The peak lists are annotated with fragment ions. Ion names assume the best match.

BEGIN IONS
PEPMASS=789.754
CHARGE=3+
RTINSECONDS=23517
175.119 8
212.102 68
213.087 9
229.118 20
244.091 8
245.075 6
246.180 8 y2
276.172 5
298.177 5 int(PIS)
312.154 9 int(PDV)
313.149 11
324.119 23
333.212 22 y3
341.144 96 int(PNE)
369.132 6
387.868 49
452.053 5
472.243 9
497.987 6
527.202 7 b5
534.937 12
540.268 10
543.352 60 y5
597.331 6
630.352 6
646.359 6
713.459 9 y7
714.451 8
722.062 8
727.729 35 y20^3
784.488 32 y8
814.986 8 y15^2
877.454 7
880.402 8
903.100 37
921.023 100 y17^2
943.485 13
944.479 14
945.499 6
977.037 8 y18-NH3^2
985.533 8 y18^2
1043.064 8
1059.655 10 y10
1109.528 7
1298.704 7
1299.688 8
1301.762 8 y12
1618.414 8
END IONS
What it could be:
- DAPNEPDVLDIEFKAGIPISVK, probability 0.90
PTMs: none; Matched intensity: 51%; Bonds covered: 11 of 21; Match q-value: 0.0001; Observed mass: 2366.240 Da; Order not fixed by the main ion series: D1-A2, P3-N4, P6-D7, V8-D10, I11-E12, F13-K14, G16-I17, P18-I19, V21-K22

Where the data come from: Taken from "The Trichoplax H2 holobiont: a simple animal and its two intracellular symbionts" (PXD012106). Sample species: Trichoplax sp. H2. Sample conditions: material: whole animals. Digestion: trypsin. Spectra were recorded on Q Exactive using HCD fragmentation.